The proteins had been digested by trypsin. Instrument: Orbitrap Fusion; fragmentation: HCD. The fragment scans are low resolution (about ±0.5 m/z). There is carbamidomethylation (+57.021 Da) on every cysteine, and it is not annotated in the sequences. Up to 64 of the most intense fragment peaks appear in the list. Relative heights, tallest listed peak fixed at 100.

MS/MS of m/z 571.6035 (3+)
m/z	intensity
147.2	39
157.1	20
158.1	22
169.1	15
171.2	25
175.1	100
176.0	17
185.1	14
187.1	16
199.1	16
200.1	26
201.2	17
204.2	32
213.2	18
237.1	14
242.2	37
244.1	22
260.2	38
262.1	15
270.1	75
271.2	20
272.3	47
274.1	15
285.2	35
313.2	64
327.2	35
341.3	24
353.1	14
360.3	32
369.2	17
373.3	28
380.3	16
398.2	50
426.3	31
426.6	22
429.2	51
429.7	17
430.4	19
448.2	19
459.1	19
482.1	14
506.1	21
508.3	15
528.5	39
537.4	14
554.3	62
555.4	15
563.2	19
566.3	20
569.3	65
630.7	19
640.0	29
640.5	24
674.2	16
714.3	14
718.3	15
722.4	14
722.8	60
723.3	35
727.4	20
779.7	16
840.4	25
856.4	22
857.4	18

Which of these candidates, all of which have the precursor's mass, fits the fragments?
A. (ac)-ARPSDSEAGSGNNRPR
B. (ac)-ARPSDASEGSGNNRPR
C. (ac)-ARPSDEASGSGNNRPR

B. Matches among the b and y ions: 12 for A, 15 for B and 13 for C.

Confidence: 0.99
Annotation: 175.1 is y1, 272.3 is y2, 537.4 is y10++, 722.4 is y14++, 270.1 is b2, 569.3 is b5, 285.2 is b5++, 727.4 is b7, 856.4 is b8, 157.1 is y1-H2O, 158.1 is y1-NH3, 840.4 is y8-NH3, 448.2 is b9-H2O++, 242.2 is a2